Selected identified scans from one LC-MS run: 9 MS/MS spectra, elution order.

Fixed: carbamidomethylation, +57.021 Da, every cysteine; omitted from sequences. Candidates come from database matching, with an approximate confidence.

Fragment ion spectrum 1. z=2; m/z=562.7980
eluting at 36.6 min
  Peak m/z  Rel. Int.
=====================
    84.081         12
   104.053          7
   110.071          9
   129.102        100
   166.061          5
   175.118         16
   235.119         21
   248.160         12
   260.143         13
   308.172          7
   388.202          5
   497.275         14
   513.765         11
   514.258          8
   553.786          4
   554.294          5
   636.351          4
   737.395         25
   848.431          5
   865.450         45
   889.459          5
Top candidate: MKQTQYVAR, 99%
Annotated peaks: 175.118 [y1 +R]; 636.351 [y5]; 737.395 [y6 +T]; 865.450 [y7 +Q]; 497.275 [y8++ +K]; 260.143 [b2 +MK]; 388.202 [b3 +Q]; 848.431 [y7-NH3]; 553.786 [prec-H2O++]; 554.294 [prec-NH3++]; 84.081 [immonium K-NH3]; 104.053 [immonium M]

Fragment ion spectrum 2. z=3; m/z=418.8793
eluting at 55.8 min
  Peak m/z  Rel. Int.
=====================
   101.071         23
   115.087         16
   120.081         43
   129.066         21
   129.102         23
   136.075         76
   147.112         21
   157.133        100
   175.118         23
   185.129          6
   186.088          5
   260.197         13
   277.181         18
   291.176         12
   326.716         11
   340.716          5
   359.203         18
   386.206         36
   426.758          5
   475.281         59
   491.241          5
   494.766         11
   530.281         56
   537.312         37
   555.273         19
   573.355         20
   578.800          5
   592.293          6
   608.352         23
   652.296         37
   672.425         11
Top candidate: AGQQDFAAYRK, 99%
Annotated peaks: 147.112 [y1 +K]; 537.312 [y4 +AYR]; 608.352 [y5 +A]; 592.293 [y10++]; 129.066 [b2 +AG]; 129.102 [y1-H2O]; 491.241 [y8-NH3++]; 555.273 [y9-NH3++]; 101.071 [a2]; 120.081 [immonium F]; 136.075 [immonium Y]

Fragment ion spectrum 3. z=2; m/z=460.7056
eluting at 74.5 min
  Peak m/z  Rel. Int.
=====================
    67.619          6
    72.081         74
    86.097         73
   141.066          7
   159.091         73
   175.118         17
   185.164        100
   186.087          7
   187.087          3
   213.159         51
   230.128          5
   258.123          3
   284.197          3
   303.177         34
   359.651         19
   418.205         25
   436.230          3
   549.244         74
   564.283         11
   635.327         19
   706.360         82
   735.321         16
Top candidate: GGAWMDGAR, 99%
Annotated peaks: 175.118 [y1 +R]; 303.177 [y3 +GA]; 418.205 [y4 +D]; 549.244 [y5 +M]; 735.321 [y6 +W]; 186.087 [b3 +GGA]; 359.651 [y6-NH3++]; 159.091 [immonium W]
Likely also present: VLAAQFNR (2+), giving 213.159 [b2]; 284.197 [b3]; 436.230 [y3]; 635.327 [y5]; 706.360 [y6]

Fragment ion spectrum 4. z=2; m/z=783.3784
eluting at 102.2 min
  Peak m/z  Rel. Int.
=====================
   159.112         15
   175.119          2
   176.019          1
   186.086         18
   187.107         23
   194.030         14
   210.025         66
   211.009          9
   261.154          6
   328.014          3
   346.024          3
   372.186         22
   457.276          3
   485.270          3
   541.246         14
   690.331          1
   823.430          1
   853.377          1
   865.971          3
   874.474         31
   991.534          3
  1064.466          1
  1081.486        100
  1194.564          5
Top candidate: SVGQIPMYYNHTR, 90%
Annotated peaks: 175.119 [y1 +R]; 690.331 [y5]; 1081.486 [y8 +PMY]; 541.246 [y8++]; 1194.564 [y9 +I]; 187.107 [b2 +SV]; 372.186 [b4 +GQ]; 485.270 [b5 +I]; 1064.466 [y8-NH3]; 159.112 [a2]; 457.276 [a5]; 186.086 [internal GQ]

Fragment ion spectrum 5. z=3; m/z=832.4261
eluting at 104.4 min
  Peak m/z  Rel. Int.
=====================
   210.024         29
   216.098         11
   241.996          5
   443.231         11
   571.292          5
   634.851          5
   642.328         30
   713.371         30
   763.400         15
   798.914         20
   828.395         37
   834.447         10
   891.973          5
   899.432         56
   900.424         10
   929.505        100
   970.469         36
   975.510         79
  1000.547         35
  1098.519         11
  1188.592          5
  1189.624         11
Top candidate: YKDILHKQELEQAADAAQGNPR, 90%
Annotated peaks: 443.231 [y4]; 571.292 [y5 +Q]; 642.328 [y6 +A]; 713.371 [y7 +A]; 828.395 [y8 +D]; 899.432 [y9 +A]; 970.469 [y10 +A]; 1098.519 [y11 +Q]; 634.851 [b10++]; 763.400 [b12++ +EQ]; 798.914 [b13++ +A]; 834.447 [b14++ +A]

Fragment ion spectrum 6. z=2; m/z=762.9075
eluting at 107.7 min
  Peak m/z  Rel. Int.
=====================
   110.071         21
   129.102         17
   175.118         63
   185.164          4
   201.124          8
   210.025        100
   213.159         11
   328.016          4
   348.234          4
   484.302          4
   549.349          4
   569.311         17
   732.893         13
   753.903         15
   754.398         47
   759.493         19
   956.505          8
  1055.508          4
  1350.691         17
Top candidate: SLLRDEIEGTVHR, 90%
Annotated peaks: 175.118 [y1 +R]; 569.311 [y5]; 1055.508 [y9]; 201.124 [b2 +SL]; 956.505 [b8]; 1350.691 [b12]; 753.903 [prec-H2O++]; 754.398 [prec-NH3++]; 110.071 [immonium H]

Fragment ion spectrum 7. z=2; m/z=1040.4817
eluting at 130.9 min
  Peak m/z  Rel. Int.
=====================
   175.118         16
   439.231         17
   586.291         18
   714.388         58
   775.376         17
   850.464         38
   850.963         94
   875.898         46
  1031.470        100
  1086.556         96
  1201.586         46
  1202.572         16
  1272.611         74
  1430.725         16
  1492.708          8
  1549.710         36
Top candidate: ESISNGGYADGSLDKFYTR, 99%
Annotated peaks: 175.118 [y1 +R]; 439.231 [y3 +YT]; 586.291 [y4 +F]; 714.388 [y5 +K]; 1086.556 [y9]; 1201.586 [y10 +D]; 1272.611 [y11 +A]; 1492.708 [y13 +GY]; 1549.710 [y14 +G]; 775.376 [y14++]; 875.898 [y16++ +SN]; 1031.470 [prec-H2O++]

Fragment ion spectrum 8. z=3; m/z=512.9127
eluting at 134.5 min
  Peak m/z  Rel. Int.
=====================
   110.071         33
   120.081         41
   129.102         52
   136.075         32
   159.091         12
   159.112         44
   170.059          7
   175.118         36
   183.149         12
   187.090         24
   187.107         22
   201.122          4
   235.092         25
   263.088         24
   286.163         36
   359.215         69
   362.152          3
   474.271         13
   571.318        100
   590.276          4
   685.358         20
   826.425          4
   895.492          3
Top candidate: MMVFTGNANPDLAR, 90%
Annotated peaks: 175.118 [y1 +R]; 474.271 [y4 +DLA]; 571.318 [y5 +P]; 286.163 [y5++]; 685.358 [y6 +N]; 263.088 [b2 +MM]; 362.152 [b3 +V]; 235.092 [a2]; 120.081 [immonium F]

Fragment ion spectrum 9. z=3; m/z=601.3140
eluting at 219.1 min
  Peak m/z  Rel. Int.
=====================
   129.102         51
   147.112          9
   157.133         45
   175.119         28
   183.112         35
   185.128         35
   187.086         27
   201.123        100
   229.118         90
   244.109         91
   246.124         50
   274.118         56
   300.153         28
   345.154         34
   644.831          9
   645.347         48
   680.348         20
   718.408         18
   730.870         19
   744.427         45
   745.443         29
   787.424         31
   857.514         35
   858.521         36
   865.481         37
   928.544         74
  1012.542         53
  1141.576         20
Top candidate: LDLTAFEFFSDKGLAK, 99%
Annotated peaks: 147.112 [y1 +K]; 718.408 [y7]; 865.481 [y8 +F]; 1012.542 [y9 +F]; 1141.576 [y10 +E]; 644.831 [y11++ +F]; 680.348 [y12++ +A]; 730.870 [y13++ +T]; 229.118 [b2 +LD]; 129.102 [y1-H2O]; 201.123 [a2]

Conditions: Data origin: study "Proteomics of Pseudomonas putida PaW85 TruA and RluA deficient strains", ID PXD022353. The sample was prepared from Pseudomonas putida KT2440. The sample: strain: PaW85 (KT2440 isogenic); material: whole cells; genotype: wild type; medium: M9 glucose + casamino acids; time: mid-log phase. Digestion of the proteins employed trypsin. Source instrument: LTQ Orbitrap XL.